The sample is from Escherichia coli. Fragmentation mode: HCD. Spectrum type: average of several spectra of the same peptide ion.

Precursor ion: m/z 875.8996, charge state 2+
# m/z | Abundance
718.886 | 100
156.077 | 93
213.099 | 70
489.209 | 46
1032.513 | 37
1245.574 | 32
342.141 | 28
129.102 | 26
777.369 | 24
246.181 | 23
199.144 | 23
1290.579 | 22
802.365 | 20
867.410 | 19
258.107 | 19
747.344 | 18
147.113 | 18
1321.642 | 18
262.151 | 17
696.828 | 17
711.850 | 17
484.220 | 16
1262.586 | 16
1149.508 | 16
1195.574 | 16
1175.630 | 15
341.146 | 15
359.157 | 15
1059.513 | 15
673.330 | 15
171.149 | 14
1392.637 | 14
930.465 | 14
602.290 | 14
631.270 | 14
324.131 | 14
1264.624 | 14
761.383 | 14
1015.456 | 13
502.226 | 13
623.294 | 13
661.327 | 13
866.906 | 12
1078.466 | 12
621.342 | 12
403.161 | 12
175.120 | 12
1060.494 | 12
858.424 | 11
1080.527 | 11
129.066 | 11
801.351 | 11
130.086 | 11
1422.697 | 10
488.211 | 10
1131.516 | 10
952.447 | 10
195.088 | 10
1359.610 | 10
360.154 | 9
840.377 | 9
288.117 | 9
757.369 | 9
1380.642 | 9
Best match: AGETFGEEKEAIFEGH, probability 99%
Modified residues: none | Chemical formula: C77H111N19O28 | Matched intensity: 50% | Protein: Phosphoenolpyruvate-protein phosphotransferase (ptsI, P08839) | Species: Escherichia coli | Residues whose order the peaks leave open: G6-E7
Peak assignments:
y1 156.077
y2 213.099
y3 342.141
y4 489.209
y5 602.290
y6 673.330
y7 802.365
y8 930.465
y9 1059.513
y11 1245.574
y11^2 623.294
y12 1392.637
y12^2 696.828
y13^2 747.344
y15^2 840.377
b2 129.066
b3 258.107
b4 359.157
b10 1078.466
b11 1149.508
b12 1262.586
y2-H2O 195.088
y3-H2O 324.131
b4-H2O 341.146
b5-H2O 488.211
b11-H2O 1131.516
p-H2O^2 866.906
internal GET 288.117
p-H2O^2 M+1 867.410